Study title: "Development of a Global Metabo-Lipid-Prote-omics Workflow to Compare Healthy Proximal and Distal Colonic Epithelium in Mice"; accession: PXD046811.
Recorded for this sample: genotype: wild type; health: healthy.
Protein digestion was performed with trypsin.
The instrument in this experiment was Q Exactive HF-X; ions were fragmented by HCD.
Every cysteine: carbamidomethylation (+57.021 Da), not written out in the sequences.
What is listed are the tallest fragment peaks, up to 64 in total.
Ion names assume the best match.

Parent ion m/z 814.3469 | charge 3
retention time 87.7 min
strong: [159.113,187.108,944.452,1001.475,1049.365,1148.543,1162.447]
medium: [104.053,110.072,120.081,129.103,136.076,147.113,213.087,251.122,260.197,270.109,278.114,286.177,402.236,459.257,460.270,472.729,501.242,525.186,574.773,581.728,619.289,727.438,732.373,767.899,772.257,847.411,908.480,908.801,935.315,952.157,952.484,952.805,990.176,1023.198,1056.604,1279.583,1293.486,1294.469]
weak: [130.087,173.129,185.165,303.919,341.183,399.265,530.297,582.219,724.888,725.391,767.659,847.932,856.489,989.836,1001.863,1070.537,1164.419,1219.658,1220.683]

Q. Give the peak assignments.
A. 147.11 y1 +K; 402.24 y4 +PGT; 459.26 y5 +G; 619.29 y6 +C; 732.37 y7 +I; 944.45 y9 +PD; 472.73 y9++; 1001.48 y10 +G; 501.24 y10++; 1148.54 y11 +F; 574.77 y11++; 1279.58 y12 +M; 772.26 b7; 935.32 b8 +Y; 1049.37 b9 +N; 525.19 b9++; 1162.45 b10 +I; 581.73 b10++; 1293.49 b11 +M; 129.10 y1-H2O; 130.09 y1-NH3; 213.09 internal-PD; 270.11 internal-GPD; 278.11 internal-YN; 104.05 immonium M; 110.07 immonium H; 120.08 immonium F; 136.08 immonium Y

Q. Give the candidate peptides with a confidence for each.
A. DMHGDSEYNIMFGPDICGPGTK
Conf.: very high, 99%
Alternative assignments: none

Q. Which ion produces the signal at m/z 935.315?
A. m/z 935.315 is assigned as b8, that is, the first 8 residues (DMHGDSEY), charge 1+.

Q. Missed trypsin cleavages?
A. Count: 0.

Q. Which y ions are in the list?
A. y1, y4, y5, y6, y7, y9, y10, y11 and y12.

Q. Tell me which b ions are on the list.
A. b7, b8, b9, b10 and b11.